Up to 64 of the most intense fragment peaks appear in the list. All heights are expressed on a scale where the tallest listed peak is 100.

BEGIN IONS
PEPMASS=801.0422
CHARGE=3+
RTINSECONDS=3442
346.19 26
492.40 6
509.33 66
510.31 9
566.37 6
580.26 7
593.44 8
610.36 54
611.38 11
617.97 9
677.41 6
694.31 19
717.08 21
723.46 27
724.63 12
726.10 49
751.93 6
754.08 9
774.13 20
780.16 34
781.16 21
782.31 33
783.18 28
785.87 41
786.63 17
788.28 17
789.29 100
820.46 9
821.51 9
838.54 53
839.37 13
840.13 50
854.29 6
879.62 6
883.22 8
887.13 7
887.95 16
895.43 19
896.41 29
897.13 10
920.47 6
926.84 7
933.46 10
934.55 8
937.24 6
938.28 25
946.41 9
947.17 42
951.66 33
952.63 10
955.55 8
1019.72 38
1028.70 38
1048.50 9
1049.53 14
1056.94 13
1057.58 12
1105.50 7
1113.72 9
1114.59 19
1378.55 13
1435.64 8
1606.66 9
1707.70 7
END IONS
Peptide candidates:
1. (cam)-KPGMFFNPEESELDLTYGNR [15%]
2. KPGMFFNPEE(cam)SELDLTYGNR [15%]
3. K(cam)PGMFFNPEESELDLTYGNR [15%]
4. KPGM(cam)FFNPEESELDLTYGNR [10%]
Too few site-determining ions to place the modification firmly.
Fragment matches, assuming the first:
y3 +GNR 346.19
y4 +Y 509.33
y5 +T 610.36
y6 +L 723.46
y7 +D 838.54
y8 +L 951.66
b7 879.62
b9 +PE 1105.50
b10++ +E 617.97
b12++ +SE 726.10
b13++ +L 782.31
b14++ +D 840.13
b15++ +L 896.41
b16++ +T 947.17
b17++ +Y 1028.70
b18++ +G 1056.94
y4-NH3 492.40
y7-H2O 820.46
y7-NH3 821.51
y8-H2O 933.46
b12-H2O++ 717.08
b17-H2O++ 1019.72
y4 M+1 510.31
y5 M+1 611.38
y6 M+1 724.63
y7 M+1 839.37
y8 M+1 952.63

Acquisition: Species of origin: Homo sapiens. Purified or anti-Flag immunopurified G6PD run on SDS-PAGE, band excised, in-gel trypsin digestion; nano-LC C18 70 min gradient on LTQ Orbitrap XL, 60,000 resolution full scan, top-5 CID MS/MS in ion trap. Sample details: genotype: G6PD site-specific acetyl-lysine K497; extract: in-gel trypsin digest of G6PD band. The digest was prepared with trypsin. Fragmentation was done with CID. Fragments were measured at unit resolution, so match them within 0.5 m/z.